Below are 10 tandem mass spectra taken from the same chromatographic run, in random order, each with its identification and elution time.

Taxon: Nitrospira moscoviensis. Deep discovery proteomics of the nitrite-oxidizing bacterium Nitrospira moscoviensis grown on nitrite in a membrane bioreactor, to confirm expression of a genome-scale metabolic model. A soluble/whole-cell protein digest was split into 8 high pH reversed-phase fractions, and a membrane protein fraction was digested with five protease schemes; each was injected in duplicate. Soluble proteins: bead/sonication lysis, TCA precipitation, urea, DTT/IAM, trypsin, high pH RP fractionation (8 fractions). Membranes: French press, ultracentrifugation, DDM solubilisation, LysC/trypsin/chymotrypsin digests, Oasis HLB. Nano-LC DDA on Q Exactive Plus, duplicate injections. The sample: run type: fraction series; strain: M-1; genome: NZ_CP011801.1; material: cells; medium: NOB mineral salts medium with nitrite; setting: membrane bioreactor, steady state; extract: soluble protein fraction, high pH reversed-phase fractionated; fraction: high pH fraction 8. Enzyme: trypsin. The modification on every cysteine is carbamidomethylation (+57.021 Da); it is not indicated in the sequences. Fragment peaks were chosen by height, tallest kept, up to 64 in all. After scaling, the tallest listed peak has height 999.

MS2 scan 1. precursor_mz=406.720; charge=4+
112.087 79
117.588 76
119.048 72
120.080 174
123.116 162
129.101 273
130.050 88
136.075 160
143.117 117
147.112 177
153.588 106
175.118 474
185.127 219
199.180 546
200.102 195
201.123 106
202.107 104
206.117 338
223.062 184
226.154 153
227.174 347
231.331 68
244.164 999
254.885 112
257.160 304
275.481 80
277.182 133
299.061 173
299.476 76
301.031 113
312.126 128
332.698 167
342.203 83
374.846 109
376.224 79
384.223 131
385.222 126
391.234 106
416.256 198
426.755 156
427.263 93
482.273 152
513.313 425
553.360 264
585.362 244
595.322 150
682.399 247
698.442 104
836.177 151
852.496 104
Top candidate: LAAQMEQAVEHLKR
Reliability: 99%
Matched peaks: y1 = 175.118, y4 = 553.360, y5 = 682.399, b2 = 185.127, y5-H2O^2 = 332.698, y7^2 = 426.755, y8-NH3^2 = 482.273, y4^2 = 277.182, b4 = 384.223, y6^2 = 391.234, y7 = 852.496, immonium R-NH3 = 112.087
RT: 46.4 min

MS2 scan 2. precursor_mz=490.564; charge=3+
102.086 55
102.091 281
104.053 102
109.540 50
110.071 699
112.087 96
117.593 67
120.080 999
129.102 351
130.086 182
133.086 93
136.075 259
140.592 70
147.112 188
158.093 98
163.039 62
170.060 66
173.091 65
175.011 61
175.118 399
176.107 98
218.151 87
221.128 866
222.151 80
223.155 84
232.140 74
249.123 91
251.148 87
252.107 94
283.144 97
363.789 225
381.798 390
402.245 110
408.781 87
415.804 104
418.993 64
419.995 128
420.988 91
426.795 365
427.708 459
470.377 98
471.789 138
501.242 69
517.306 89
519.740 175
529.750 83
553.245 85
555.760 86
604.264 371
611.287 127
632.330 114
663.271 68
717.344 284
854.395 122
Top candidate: TFYGFHLDAQDR
Reliability: 99%
Matched peaks: immonium F = 120.080, a2 = 221.128, immonium H = 110.071, y7^2 = 427.708, y1 = 175.118, y5 = 604.264, y6 = 717.344, immonium Y = 136.075, y10^2 = 611.287, y7 = 854.395, y1-NH3 = 158.093, immonium R-NH3 = 112.087, b2 = 249.123, HL internal = 251.148, HL-CO internal = 223.155, y9^2 = 529.750, y8^2 = 501.242
RT: 56.3 min

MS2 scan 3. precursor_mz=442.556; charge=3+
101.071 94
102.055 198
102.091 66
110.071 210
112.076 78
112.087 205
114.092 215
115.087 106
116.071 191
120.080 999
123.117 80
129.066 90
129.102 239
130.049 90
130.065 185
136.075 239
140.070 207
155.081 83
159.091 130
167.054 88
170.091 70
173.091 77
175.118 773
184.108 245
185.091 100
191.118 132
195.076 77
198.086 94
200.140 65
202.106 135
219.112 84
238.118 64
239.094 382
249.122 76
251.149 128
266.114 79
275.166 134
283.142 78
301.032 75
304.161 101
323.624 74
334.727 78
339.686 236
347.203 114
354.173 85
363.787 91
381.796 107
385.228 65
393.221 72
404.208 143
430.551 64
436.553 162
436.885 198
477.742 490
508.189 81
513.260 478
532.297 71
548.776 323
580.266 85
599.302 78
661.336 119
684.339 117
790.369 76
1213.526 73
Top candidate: QTAAFEEFARR
Reliability: 99%
Matched peaks: immonium F = 120.080, y1 = 175.118, y7^2 = 477.742, y8^2 = 513.260, y9^2 = 548.776, y5^2 = 339.686, immonium R-NH3 = 112.087, precursor-NH3^3 = 436.885, immonium E = 102.055, precursor-H2O^3 = 436.553, y6^2 = 404.208, y4^2 = 275.166, AF-CO internal = 191.118, y5-NH3 = 661.336, a1 = 101.071, b4-H2O = 354.173, AF internal = 219.112, TA-H2O internal = 155.081, b3-H2O = 283.142, y10^2 = 599.302, TA internal = 173.091, y4-NH3 = 532.297, y3-NH3 = 385.228
RT: 37.4 min

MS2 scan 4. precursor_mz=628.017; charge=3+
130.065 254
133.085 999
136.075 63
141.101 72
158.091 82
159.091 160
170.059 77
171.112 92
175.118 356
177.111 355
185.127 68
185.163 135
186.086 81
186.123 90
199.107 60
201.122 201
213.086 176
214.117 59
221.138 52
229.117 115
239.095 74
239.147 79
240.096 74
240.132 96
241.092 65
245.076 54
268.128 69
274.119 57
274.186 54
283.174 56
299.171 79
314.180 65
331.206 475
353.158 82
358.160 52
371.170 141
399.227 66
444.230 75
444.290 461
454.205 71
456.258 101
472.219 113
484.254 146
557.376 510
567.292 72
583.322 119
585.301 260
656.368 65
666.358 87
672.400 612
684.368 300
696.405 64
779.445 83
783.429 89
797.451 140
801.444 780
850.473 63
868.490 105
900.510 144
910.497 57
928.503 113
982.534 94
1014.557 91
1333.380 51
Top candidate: TPSWIVLANVEDLLGVR
Reliability: 99%
Matched peaks: y7 = 801.444, y6 = 672.400, y5 = 557.376, y3 = 331.206, y4 = 444.290, y1 = 175.118, b6 = 684.368, b5 = 585.301, VE-CO internal = 201.122, immonium W = 159.091, PSWI internal = 484.254, y8 = 900.510, PSW internal = 371.170, b7 = 797.451, PSWIV internal = 583.322, VE internal = 229.117, b4 = 472.219, b8 = 868.490, b9 = 982.534, a2 = 171.112, y9 = 1014.557, NV-CO internal = 186.123, y7-H2O = 783.429, b6-H2O = 666.358, b7-H2O = 779.445, y1-NH3 = 158.091, PSW-H2O internal = 353.158, AN internal = 186.086, LAN internal = 299.171, b5-H2O = 567.292, b4-H2O = 454.205, b3-H2O = 268.128, LA internal = 185.127, y3-NH3 = 314.180, PSWIVL internal = 696.405, b8-H2O = 850.473, b2 = 199.107, NV internal = 214.117, SW internal = 274.119, y2 = 274.186, ED internal = 245.076, EDL internal = 358.160
RT: 104.7 min

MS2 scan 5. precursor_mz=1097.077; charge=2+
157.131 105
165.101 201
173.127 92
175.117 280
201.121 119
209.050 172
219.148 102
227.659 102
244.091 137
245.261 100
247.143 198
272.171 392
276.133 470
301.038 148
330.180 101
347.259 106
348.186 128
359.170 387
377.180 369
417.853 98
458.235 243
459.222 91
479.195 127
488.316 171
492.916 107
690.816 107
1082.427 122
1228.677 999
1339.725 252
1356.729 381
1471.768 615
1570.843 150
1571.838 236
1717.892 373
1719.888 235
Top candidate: FQTVFVDQPSVENTISILR
Reliability: 99%
Matched peaks: y11 = 1228.677, y13 = 1471.768, b2 = 276.133, b3-H2O = 359.170, y12 = 1356.729, y15 = 1717.892, b3 = 377.180, y1 = 175.117, y12-NH3 = 1339.725, b4-H2O = 458.235, y14 iso1 = 1571.838, VF internal = 247.143, y4 = 488.316, y14 = 1570.843, DQ internal = 244.091, TV internal = 201.121, VF-CO internal = 219.148, TV-CO internal = 173.127, b4-NH3 = 459.222
RT: 95.3 min

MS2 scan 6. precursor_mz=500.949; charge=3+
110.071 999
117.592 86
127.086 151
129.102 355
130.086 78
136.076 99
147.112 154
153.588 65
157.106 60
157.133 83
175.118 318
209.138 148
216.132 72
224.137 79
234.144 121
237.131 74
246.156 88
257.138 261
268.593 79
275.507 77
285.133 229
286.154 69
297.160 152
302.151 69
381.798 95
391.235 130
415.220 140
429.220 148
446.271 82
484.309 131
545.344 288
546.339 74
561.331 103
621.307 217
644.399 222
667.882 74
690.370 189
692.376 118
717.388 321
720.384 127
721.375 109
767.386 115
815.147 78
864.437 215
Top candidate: ERPTHVHVVITGR
Reliability: 99%
Matched peaks: immonium H = 110.071, y1 = 175.118, y5 = 545.344, y6 = 644.399, b5 = 621.307, b7^2 = 429.220, y7^2 = 391.235, b6 = 720.384, a6 = 692.376, y4 = 446.271, b2 = 286.154, b5-H2O^2 = 302.151, y1-H2O = 157.106
RT: 19.8 min

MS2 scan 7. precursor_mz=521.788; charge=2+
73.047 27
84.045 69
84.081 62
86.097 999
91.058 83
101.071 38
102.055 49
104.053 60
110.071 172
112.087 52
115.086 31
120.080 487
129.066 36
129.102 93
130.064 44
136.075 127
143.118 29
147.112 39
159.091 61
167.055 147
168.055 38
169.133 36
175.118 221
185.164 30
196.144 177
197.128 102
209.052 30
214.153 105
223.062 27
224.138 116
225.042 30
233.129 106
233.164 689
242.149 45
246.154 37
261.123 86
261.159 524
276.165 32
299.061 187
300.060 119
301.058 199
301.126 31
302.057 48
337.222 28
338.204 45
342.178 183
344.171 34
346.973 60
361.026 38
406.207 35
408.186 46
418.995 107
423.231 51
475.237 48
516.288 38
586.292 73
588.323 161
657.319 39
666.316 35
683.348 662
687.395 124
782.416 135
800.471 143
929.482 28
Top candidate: LFVPYFTR
Reliability: 99%
Matched peaks: immonium L/I = 86.097, a2 = 233.164, y5 = 683.348, b2 = 261.159, immonium F = 120.080, y1 = 175.118, y5^2 = 342.178, y6 = 782.416, immonium Y = 136.075, PY-CO internal = 233.129, VP internal = 197.128, PY internal = 261.123, y4 = 586.292, immonium R-NH3 = 112.087, y3 = 423.231, VP-CO internal = 169.133, y3-NH3 = 406.207, y5-NH3 = 666.316, y2 = 276.165, y7 = 929.482
RT: 70.9 min

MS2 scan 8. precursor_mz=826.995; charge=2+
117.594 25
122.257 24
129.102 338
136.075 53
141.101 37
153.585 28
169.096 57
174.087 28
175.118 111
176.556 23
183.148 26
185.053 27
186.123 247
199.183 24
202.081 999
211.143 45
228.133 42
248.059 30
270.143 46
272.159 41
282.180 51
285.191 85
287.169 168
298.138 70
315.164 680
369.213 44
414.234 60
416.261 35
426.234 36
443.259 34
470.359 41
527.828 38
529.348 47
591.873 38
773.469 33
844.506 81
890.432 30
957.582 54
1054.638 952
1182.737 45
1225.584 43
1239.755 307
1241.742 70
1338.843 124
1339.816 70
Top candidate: SNIVGKPLALMLLQR
Reliability: 99%
Matched peaks: b2 = 202.081, y9 = 1054.638, b3 = 315.164, y11 = 1239.755, GK internal = 186.123, a3 = 287.169, y12 = 1338.843, y1 = 175.118, VGK internal = 285.191, y7 = 844.506, b3-NH3 = 298.138, b4 = 414.234, y8 = 957.582, PLA internal = 282.180, y4 = 529.348, PL internal = 211.143, y10 = 1182.737, NI internal = 228.133, y10^2 = 591.873, y9^2 = 527.828, y3 = 416.261, y6 = 773.469, a2 = 174.087, b2-NH3 = 185.053, PL-CO internal = 183.148
RT: 75.9 min

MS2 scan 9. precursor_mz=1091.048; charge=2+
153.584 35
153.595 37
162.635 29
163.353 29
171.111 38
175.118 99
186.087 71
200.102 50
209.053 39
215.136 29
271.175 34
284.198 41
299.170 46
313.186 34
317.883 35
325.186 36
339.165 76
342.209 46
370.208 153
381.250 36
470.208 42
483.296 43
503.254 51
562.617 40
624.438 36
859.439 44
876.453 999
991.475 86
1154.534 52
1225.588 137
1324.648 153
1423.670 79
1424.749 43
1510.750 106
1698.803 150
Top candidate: LAQGIGMSVVAYDPYLAQER
Reliability: 99%
Matched peaks: y7 = 876.453, y11 = 1324.648, b4 = 370.208, y15 = 1698.803, y10 = 1225.588, y13 = 1510.750, y1 = 175.118, y8 = 991.475, QG internal = 186.087, y9 = 1154.534, y4 = 503.254, AQ internal = 200.102, QGI internal = 299.170, y7-NH3 = 859.439, b5 = 483.296, GI internal = 171.111, b3 = 313.186
RT: 85.9 min

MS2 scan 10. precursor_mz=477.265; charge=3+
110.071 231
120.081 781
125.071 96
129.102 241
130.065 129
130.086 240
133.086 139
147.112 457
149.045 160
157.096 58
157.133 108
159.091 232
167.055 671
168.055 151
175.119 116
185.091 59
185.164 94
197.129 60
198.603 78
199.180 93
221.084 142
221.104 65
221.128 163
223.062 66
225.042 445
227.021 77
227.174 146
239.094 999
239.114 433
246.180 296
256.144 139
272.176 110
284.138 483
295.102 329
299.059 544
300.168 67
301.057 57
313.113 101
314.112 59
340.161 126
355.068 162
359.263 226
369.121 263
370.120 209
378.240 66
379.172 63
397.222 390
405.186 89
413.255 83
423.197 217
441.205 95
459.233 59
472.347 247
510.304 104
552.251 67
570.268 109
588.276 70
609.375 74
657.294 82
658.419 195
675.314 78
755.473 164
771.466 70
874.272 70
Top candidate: THTTFSPWIIVK
Reliability: 99%
Matched peaks: immonium F = 120.081, y1 = 147.112, b2 = 239.114, PWI internal = 397.222, y2 = 246.180, y4 = 472.347, y1-H2O = 129.102, y1-NH3 = 130.086, immonium W = 159.091, immonium H = 110.071, y3 = 359.263, b4-H2O = 423.197, y5 = 658.419, y6 = 755.473, b3 = 340.161, b5-H2O = 570.268, PWII internal = 510.304, b4 = 441.205, y7-NH3^2 = 413.255, b6-H2O = 657.294, b6 = 675.314, PWIIV internal = 609.375, b5 = 588.276, y6^2 = 378.240, b4^2 = 221.104
RT: 61.8 min